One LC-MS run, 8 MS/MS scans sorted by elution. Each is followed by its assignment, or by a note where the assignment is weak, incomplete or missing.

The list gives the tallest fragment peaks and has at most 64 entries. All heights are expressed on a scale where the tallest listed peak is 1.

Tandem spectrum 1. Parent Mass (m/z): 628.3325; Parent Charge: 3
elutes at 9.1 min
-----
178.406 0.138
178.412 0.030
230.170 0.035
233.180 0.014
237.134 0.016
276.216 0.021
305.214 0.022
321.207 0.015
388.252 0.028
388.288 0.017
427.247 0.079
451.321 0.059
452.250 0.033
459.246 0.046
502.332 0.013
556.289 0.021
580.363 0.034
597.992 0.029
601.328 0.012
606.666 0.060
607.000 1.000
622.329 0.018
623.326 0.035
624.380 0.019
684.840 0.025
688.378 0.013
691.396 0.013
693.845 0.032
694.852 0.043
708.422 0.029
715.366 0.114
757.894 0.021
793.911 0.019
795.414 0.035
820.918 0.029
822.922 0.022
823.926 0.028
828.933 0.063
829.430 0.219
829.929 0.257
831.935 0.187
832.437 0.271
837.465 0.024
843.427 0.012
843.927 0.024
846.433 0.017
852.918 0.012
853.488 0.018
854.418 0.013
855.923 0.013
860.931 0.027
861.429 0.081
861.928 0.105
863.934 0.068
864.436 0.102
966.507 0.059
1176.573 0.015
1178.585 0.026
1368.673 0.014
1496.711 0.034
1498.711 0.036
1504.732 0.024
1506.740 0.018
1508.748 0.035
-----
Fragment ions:
  451.321 y1
  580.363 y2
  708.422 y3
  837.465 y4
  966.507 y5
  1178.585 y7
  452.250 b1
  459.246 b5++
  691.396 y3-NH3
  688.378 b3-NH3
  853.488 b5-CH4SO
  1368.673 b9-CH4SO
  607.000 prec-CH4SO+++
  622.329 prec-H2O+++
  305.214 intact tag
Proposed sequence: (tmtpro)-M(ox)PRPDEEQEK(tmtpro)
How sure: 90%
Mods: a TMTpro tag on the N-terminus, oxidation on M1 and a TMTpro tag on K10 | Formula: C67[13C]14H133N17[15N]4O27S | Calculated monoisotopic mass: 1881.9752 Da | Measured neutral mass: 1881.976 Da | Stretches of unproven order: P2-R3, P4-D5

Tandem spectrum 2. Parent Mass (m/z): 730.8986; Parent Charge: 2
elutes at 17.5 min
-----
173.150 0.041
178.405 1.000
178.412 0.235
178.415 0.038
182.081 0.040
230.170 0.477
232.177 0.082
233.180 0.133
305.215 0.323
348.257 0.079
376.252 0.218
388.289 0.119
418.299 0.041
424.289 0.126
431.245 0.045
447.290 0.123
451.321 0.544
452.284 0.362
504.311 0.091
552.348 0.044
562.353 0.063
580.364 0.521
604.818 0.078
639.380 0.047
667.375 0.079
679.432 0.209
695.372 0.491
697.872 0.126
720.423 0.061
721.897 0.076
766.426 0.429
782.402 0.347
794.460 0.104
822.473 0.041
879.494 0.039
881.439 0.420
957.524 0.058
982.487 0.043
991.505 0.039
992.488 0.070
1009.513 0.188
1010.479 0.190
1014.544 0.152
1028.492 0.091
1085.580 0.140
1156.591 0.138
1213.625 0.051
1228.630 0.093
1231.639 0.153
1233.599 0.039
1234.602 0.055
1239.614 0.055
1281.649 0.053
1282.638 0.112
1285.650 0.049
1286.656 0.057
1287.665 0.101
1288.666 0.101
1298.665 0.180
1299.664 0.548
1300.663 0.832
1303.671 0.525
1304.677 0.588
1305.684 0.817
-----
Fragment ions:
  451.321 y1
  580.364 y2
  766.426 y4
  1009.513 y6
  452.284 b1
  695.372 b3
  881.439 b5
  1010.479 b6
  562.353 y2-H2O
  991.505 y6-H2O
  992.488 y6-NH3
  424.289 a1
  552.348 a2
  667.375 a3
  982.487 a6
  721.897 prec-H2O++
  305.215 intact tag
Proposed sequence: (tmtpro)-FQDADEK(tmtpro)
How sure: 90%
Mods: a TMTpro tag on the N-terminus and a TMTpro tag on K7 | Formula: C52[13C]14H103N11[15N]4O21 | Calculated monoisotopic mass: 1459.7804 Da | Measured neutral mass: 1459.783 Da | Stretches of unproven order: Q2-D3, A4-D5

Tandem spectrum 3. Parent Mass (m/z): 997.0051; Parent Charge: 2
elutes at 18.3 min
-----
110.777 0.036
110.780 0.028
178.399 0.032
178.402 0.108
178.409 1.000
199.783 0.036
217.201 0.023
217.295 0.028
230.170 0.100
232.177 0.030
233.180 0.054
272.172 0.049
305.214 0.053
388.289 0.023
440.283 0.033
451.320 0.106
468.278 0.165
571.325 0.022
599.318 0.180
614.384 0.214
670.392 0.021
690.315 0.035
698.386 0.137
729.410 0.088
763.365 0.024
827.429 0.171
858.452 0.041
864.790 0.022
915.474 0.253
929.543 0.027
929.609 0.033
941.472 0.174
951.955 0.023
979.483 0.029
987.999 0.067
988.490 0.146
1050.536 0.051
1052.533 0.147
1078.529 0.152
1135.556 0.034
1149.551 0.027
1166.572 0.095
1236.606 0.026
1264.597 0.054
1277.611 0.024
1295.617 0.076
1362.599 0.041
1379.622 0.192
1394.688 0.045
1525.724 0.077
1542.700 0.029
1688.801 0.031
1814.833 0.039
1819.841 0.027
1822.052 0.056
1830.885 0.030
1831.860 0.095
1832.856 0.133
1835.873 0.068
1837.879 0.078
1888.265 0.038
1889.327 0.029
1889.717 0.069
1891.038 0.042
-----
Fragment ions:
  451.320 y1
  614.384 y2
  729.410 y3
  858.452 y4
  915.474 y5
  1052.533 y6
  1166.572 y7
  1295.617 y8
  1394.688 y9
  1525.724 y10
  763.365 y10++
  468.278 b1
  599.318 b2
  698.386 b3
  827.429 b4
  941.472 b5
  1078.529 b6
  1135.556 b7
  1264.597 b8
  1379.622 b9
  690.315 b9++
  1149.551 y7-NH3
  1277.611 y8-H2O
  1362.599 b9-NH3
  440.283 a1
  571.325 a2
  670.392 a3
  1050.536 a6
  1236.606 a8
  987.999 prec-H2O++
  988.490 prec-NH3++
  305.214 intact tag
Proposed sequence: (tmtpro)-YMVENHGEDYK(tmtpro)
How sure: 99%
Mods: a TMTpro tag on the N-terminus and a TMTpro tag on K11 | Formula: C76[13C]14H135N17[15N]4O27S | Calculated monoisotopic mass: 1991.9908 Da | Measured neutral mass: 1991.996 Da | Stretches of unproven order: none

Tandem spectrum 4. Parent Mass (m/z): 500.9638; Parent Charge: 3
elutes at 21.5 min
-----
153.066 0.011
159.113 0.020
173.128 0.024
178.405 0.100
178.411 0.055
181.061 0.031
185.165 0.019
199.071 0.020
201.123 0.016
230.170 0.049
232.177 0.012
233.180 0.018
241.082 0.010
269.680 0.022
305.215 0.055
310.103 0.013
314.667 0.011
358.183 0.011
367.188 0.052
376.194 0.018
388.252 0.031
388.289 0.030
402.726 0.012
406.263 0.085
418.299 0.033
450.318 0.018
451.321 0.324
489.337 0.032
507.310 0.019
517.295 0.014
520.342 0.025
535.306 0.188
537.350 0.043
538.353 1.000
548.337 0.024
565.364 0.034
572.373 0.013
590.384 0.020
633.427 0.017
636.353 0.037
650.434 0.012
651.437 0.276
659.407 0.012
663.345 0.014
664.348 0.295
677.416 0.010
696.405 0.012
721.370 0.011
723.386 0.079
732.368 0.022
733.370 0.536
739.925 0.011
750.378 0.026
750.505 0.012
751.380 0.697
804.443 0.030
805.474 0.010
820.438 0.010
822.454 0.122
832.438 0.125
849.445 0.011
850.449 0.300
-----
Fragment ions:
  451.321 y1
  538.353 y2
  269.680 y2++
  651.437 y3
  750.505 y4
  406.263 b1
  535.306 b2
  664.348 b3
  751.380 b4
  850.449 b5
  520.342 y2-H2O
  633.427 y3-H2O
  517.295 b2-H2O
  733.370 b4-H2O
  832.438 b5-H2O
  507.310 a2
  636.353 a3
  723.386 a4
  822.454 a5
  173.128 internal IS-CO
  201.123 internal IS
  305.215 intact tag
Proposed sequence: (tmtpro)-TEESVISK(tmtpro)
How sure: 99%
Mods: a TMTpro tag on the N-terminus and a TMTpro tag on K8 | Formula: C53[13C]14H115N11[15N]4O22 | Calculated monoisotopic mass: 1499.8692 Da | Measured neutral mass: 1499.870 Da | Stretches of unproven order: none

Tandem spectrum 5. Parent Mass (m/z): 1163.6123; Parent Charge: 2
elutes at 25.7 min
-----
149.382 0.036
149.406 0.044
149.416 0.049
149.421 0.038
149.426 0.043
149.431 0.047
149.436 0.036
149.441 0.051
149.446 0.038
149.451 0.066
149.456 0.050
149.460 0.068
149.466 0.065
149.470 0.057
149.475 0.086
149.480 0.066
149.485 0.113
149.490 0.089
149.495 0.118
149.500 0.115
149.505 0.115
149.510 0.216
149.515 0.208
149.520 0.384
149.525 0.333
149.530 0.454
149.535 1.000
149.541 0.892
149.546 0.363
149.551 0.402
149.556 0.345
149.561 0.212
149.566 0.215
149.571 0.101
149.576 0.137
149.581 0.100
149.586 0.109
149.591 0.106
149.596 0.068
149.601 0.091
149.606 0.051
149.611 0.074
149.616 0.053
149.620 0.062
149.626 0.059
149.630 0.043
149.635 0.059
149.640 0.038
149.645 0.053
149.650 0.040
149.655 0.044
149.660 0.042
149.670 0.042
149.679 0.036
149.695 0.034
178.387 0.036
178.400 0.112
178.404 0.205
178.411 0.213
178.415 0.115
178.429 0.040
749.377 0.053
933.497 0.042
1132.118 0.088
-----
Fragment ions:
  749.377 b5
  933.497 b7
Proposed sequence: (tmtpro)-SGQGDALASGPVETGPM(ox)K(tmtpro)
How sure: 60%
Measured neutral mass: 2325.210 Da

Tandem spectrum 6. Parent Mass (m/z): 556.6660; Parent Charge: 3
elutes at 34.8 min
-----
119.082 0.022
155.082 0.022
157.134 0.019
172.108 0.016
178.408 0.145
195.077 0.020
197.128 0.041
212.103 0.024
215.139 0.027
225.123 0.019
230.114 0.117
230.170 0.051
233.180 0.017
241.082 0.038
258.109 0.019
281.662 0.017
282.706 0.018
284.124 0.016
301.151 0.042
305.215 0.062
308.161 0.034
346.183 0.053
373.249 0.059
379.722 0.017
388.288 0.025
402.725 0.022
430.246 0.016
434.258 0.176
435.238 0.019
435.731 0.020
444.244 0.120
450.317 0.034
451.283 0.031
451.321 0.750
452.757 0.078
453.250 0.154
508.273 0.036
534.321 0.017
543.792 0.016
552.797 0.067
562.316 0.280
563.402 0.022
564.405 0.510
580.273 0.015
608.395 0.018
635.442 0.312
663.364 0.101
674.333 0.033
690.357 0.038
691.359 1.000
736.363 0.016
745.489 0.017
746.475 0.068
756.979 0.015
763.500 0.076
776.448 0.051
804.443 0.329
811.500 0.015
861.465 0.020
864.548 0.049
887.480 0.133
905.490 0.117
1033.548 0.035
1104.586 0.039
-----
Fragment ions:
  451.321 y1
  564.405 y2
  282.706 y2++
  635.442 y3
  763.500 y4
  864.548 y5
  434.258 b1
  562.316 b2
  691.359 b3
  804.443 b4
  905.490 b5
  1033.548 b6
  1104.586 b7
  745.489 y4-H2O
  746.475 y4-NH3
  674.333 b3-NH3
  887.480 b5-H2O
  534.321 a2
  663.364 a3
  776.448 a4
  197.128 internal LT-H2O
  212.103 internal TQ-H2O
  215.139 internal LT
  230.114 internal TQ
  258.109 internal QE
  301.151 internal TQA
  305.215 intact tag
Proposed sequence: (tmtpro)-EQELTQAIK(tmtpro)
How sure: 99%
Mods: a TMTpro tag on the N-terminus and a TMTpro tag on K9 | Formula: C61[13C]14H128N14[15N]4O23 | Calculated monoisotopic mass: 1666.9751 Da | Measured neutral mass: 1666.976 Da | Stretches of unproven order: none

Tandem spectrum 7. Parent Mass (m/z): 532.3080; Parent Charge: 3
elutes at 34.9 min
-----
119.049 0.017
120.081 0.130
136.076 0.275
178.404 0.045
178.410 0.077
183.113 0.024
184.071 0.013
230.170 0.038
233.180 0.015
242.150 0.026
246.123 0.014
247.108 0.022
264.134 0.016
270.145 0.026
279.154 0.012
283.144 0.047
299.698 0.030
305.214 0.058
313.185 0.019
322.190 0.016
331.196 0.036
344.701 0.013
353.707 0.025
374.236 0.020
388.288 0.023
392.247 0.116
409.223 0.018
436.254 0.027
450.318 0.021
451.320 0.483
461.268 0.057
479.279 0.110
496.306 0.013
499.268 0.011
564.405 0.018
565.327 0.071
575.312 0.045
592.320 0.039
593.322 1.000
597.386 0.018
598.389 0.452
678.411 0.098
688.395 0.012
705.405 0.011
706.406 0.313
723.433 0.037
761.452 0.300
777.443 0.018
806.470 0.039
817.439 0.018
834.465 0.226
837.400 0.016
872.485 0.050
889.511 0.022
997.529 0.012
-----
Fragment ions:
  451.320 y1
  598.389 y2
  299.698 y2++
  761.452 y3
  889.511 y4
  392.247 b1
  479.279 b2
  593.322 b3
  706.406 b4
  834.465 b5
  997.529 b6
  872.485 y4-NH3
  461.268 b2-H2O
  575.312 b3-H2O
  688.395 b4-H2O
  817.439 b5-NH3
  565.327 a3
  678.411 a4
  806.470 a5
  242.150 internal LQ
  120.081 F immonium
  136.076 Y immonium
  305.214 intact tag
Proposed sequence: (tmtpro)-SSNLQYFK(tmtpro)
How sure: 99%
Mods: a TMTpro tag on the N-terminus and a TMTpro tag on K8 | Formula: C61[13C]14H117N13[15N]4O20 | Calculated monoisotopic mass: 1593.9012 Da | Measured neutral mass: 1593.902 Da | Stretches of unproven order: none

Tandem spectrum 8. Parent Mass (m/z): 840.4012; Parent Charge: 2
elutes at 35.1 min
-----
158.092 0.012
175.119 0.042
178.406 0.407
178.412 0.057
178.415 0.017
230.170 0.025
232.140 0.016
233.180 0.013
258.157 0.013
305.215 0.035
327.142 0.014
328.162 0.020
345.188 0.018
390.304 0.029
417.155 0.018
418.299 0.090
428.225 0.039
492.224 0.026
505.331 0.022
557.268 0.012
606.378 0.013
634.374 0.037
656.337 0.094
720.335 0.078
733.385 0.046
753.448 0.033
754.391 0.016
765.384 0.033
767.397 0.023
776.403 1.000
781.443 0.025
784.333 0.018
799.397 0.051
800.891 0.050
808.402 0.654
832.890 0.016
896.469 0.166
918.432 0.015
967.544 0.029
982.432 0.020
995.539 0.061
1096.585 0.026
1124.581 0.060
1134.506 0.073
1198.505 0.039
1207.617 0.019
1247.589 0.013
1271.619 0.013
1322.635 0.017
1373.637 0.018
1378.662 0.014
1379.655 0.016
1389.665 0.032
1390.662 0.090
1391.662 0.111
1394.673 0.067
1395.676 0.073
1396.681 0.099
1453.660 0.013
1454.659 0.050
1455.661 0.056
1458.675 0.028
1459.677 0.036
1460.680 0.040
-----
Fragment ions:
  175.119 y1
  784.333 y6
  418.299 b1
  505.331 b2
  634.374 b3
  781.443 b4
  896.469 b5
  995.539 b6
  1124.581 b7
  1271.619 b8
  158.092 y1-NH3
  258.157 y2-CH4SO
  345.188 y3-CH4SO
  492.224 y4-CH4SO
  720.335 y6-CH4SO
  982.432 y8-CH4SO
  1198.505 y10-CH4SO
  1207.617 b8-CH4SO
  390.304 a1
  606.378 a3
  753.448 a4
  967.544 a6
  1096.585 a7
  808.402 prec-CH4SO++
  305.215 intact tag
Proposed sequence: (tmtpro)-LSEFDVEM(ox)SM(ox)R
How sure: 90%
Mods: a TMTpro tag on the N-terminus, oxidation on M8 and oxidation on M10 | Formula: C64[13C]7H115N15[15N]2O25S2 | Calculated monoisotopic mass: 1678.7867 Da | Measured neutral mass: 1678.788 Da | Stretches of unproven order: S9-M10

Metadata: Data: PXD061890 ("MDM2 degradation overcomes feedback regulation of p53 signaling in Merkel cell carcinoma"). The sample comes from Homo sapiens. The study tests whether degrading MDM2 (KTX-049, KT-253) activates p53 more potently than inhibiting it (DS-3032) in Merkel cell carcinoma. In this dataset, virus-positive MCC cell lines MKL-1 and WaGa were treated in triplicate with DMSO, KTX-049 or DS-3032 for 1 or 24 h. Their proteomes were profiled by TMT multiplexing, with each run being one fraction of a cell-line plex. Digest: trypsin. The measurements used Orbitrap Fusion Lumos as the mass spectrometer and HCD for fragmentation.